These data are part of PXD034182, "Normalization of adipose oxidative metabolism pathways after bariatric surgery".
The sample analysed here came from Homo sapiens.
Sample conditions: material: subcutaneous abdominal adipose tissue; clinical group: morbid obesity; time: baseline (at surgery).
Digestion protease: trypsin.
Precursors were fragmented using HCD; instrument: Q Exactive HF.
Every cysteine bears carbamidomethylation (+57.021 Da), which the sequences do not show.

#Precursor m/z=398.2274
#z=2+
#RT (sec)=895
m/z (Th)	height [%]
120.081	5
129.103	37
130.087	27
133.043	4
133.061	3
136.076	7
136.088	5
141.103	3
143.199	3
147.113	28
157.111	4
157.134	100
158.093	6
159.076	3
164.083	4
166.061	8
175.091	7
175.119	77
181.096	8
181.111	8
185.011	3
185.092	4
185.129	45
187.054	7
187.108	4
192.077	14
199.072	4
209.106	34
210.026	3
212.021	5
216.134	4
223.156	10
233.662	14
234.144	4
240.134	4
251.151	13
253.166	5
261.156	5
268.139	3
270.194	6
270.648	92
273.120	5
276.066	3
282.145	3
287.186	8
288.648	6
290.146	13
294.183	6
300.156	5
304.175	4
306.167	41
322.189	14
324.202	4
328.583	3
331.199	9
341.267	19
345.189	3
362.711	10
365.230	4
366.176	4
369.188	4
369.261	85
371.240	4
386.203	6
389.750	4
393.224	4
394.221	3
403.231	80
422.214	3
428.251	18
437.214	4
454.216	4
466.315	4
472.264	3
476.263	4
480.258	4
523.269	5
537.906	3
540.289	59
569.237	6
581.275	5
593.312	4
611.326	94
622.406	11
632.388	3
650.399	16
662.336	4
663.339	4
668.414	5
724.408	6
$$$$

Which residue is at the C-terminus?
Arginine (R)

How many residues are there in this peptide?
Residues: 7.

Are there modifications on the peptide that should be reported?
The answer is no.

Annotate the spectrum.
y1 +R (175.119) | y2 +D (290.146) | y3 +L (403.231) | y4 +H (540.289) | y4++ (270.648) | y5 +A (611.326) | y5++ (306.167) | y6 +L (724.408) | y6++ (362.711) | b2 +AL (185.129) | b4 +AH (393.224) | y1-NH3 (158.093) | y2-NH3 (273.120) | y3-NH3 (386.203) | y5-H2O (593.312) | a2 (157.134) | a4 (365.230) | int(AH) (209.106) | int(HL-CO) (223.156) | int(HL) (251.151) | int(LAH) (322.189) | int(HLD) (366.176) | int(AHLD) (437.214)

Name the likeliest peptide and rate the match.
- ALAHLDR: 99%

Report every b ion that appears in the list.
b2 and b4.

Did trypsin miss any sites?
None present.

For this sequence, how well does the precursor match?
+0.5 ppm, based on a calculated m/z of 398.2272.

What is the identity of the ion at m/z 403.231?
The annotation at m/z 403.231 is y3, which stands for the last 3 residues (LDR), charge 1+.